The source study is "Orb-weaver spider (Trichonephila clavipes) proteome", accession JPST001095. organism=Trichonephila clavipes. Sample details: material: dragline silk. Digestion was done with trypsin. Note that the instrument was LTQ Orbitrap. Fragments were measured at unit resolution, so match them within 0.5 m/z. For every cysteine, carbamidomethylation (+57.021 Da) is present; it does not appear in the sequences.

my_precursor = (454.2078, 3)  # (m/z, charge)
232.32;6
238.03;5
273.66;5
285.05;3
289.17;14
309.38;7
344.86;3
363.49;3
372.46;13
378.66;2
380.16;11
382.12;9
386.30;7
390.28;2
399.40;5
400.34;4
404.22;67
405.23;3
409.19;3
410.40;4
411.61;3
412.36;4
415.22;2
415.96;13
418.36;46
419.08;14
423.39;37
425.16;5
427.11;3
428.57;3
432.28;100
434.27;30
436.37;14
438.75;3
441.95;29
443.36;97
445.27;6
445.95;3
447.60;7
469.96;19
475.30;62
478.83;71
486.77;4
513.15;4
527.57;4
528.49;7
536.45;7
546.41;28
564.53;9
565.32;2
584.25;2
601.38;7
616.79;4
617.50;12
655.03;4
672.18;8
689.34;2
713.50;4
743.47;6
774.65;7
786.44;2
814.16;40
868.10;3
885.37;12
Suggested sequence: EGSDAAAAAAAADGGR - 0.99
Modified residues: none; Formula: C52H85N19O24; Calculated monoisotopic mass: 1359.6015 Da; Precursor mass error: +0.1 ppm; Share of listed intensity explained: 24%; Backbone bonds with an ion: 10 of 15; Organism: Trichonephila clavipes; Neutral mass: 1359.602 Da
Peak assignments:
232.32;6 = y2
238.03;5 = ?
273.66;5 = ?
285.05;3 = ?
289.17;14 = y3
309.38;7 = ?
344.86;3 = y8(2+)
363.49;3 = ?
372.46;13 = ?
378.66;2 = ?
380.16;11 = y9(2+)
382.12;9 = ?
386.30;7 = ?
390.28;2 = ?
399.40;5 = ?
400.34;4 = ?
404.22;67 = y4
405.23;3 = y4 iso1
409.19;3 = ?
410.40;4 = ?
411.61;3 = ?
412.36;4 = ?
415.22;2 = ?
415.96;13 = y10(2+)
418.36;46 = ?
419.08;14 = ?
423.39;37 = ?
425.16;5 = ?
427.11;3 = ?
428.57;3 = ?
432.28;100 = ?
434.27;30 = ?
436.37;14 = ?
438.75;3 = ?
441.95;29 = ?
443.36;97 = ?
445.27;6 = ?
445.95;3 = ?
447.60;7 = ?
469.96;19 = ?
475.30;62 = y5
478.83;71 = ?
486.77;4 = y12(2+)
513.15;4 = ?
527.57;4 = ?
528.49;7 = ?
536.45;7 = ?
546.41;28 = y6
564.53;9 = ?
565.32;2 = ?
584.25;2 = b7-18
601.38;7 = ?
616.79;4 = ?
617.50;12 = y7
655.03;4 = ?
672.18;8 = ?
689.34;2 = ?
713.50;4 = ?
743.47;6 = ?
774.65;7 = ?
786.44;2 = ?
814.16;40 = ?
868.10;3 = ?
885.37;12 = ?